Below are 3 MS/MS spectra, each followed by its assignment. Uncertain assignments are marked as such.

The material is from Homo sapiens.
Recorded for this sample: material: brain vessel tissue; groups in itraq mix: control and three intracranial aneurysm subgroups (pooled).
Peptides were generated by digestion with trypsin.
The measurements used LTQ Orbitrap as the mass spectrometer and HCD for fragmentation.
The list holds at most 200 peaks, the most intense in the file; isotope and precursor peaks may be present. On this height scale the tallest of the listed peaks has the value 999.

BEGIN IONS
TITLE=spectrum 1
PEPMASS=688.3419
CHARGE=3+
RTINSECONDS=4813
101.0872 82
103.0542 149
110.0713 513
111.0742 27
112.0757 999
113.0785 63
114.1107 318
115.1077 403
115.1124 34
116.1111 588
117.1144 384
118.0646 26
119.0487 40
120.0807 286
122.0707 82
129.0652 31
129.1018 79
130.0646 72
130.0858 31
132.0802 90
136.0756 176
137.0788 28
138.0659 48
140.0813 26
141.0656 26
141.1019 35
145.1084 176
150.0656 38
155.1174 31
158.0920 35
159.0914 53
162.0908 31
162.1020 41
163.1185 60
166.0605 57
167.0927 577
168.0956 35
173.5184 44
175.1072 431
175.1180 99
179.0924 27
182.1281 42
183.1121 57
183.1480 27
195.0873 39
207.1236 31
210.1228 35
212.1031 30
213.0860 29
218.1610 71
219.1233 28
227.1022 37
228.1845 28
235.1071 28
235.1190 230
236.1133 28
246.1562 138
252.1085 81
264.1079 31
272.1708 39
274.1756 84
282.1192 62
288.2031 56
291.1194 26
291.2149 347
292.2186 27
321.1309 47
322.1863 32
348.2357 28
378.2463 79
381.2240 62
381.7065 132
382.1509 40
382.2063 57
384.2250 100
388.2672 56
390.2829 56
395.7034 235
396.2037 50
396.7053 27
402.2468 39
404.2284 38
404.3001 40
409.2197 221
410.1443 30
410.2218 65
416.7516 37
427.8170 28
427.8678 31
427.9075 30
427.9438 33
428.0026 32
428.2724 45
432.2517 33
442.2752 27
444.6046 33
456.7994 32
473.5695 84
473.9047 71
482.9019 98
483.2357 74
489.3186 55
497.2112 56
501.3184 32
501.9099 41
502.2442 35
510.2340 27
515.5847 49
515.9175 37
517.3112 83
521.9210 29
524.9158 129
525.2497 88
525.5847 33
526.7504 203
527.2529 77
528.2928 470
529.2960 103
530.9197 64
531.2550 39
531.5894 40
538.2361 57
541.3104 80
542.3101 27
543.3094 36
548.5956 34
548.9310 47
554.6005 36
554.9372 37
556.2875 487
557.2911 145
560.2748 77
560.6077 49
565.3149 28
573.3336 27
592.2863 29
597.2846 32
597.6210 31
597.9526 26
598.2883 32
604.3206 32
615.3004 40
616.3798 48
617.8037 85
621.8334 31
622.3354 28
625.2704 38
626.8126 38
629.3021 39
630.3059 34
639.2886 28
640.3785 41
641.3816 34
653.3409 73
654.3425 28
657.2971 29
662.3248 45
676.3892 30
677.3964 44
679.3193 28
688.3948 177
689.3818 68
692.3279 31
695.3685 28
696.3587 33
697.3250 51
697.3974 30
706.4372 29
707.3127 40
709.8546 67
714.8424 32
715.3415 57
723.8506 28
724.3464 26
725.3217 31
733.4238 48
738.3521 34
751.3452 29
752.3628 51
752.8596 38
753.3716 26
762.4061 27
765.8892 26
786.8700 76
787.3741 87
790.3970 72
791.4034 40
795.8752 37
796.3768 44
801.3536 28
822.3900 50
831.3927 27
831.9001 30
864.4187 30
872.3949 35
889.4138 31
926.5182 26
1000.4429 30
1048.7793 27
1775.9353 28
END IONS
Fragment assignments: none made
Matches: unassigned

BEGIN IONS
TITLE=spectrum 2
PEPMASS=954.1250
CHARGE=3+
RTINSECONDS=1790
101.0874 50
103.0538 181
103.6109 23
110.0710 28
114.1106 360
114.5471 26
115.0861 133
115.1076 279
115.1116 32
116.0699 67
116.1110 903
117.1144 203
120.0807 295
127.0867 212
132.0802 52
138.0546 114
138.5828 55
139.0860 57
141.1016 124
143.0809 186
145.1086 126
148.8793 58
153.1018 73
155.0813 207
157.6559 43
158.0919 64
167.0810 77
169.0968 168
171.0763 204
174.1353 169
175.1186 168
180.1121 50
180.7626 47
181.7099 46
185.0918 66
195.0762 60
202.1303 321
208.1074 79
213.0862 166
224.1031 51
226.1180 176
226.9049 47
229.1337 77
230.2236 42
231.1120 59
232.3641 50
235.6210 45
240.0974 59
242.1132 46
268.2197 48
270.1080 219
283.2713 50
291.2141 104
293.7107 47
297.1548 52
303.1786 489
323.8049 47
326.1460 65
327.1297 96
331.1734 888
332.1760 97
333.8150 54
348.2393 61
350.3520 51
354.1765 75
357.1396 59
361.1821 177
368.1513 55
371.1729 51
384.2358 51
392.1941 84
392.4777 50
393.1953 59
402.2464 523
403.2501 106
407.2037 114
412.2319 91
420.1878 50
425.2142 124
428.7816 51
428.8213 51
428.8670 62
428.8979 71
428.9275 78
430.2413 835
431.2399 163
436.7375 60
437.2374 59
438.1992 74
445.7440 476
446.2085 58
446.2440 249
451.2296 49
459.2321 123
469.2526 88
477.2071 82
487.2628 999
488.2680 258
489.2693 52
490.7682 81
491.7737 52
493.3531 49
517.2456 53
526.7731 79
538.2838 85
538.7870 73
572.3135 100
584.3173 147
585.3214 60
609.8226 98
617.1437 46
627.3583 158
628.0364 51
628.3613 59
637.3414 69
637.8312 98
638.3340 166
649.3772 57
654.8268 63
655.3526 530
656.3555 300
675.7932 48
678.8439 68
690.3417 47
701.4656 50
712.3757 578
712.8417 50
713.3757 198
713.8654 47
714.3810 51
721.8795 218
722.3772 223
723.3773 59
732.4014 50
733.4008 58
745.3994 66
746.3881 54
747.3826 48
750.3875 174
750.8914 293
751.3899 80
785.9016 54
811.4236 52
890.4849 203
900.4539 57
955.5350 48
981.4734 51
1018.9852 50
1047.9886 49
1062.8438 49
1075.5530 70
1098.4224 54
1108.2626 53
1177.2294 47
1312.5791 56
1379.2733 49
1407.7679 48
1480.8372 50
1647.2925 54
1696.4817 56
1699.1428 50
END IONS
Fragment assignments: none made
Matches: no confident match

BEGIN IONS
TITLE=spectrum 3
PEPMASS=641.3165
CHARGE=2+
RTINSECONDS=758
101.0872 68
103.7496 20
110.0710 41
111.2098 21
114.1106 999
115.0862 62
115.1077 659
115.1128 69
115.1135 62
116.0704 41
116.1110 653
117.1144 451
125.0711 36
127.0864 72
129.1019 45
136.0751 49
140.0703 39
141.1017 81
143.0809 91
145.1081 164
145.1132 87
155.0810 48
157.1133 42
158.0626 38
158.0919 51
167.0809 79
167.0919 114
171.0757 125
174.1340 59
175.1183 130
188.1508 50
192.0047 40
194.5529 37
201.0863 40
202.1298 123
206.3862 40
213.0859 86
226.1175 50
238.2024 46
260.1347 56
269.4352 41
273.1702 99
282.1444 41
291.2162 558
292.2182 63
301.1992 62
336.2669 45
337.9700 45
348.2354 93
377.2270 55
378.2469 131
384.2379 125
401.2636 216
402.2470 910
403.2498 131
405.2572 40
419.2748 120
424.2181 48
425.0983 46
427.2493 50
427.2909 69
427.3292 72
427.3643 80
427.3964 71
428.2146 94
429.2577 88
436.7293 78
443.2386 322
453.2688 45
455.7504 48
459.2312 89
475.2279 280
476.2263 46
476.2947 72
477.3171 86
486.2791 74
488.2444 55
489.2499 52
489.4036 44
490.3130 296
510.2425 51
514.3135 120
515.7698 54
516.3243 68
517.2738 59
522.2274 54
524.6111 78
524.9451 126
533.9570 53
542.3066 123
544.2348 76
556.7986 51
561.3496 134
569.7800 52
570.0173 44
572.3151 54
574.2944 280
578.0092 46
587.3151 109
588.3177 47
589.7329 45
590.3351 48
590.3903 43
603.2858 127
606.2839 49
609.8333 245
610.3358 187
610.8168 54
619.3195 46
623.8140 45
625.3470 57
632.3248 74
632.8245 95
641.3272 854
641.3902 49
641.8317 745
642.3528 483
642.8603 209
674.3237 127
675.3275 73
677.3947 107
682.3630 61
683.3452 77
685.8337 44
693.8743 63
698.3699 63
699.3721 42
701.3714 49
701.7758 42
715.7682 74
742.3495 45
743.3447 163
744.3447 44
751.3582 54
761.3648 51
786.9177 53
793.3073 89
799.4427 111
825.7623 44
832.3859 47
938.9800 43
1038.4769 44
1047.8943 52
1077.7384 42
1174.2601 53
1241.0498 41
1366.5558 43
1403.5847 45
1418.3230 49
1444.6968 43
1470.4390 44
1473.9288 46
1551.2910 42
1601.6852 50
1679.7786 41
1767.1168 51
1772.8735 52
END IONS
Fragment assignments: none made
Matches: no confident match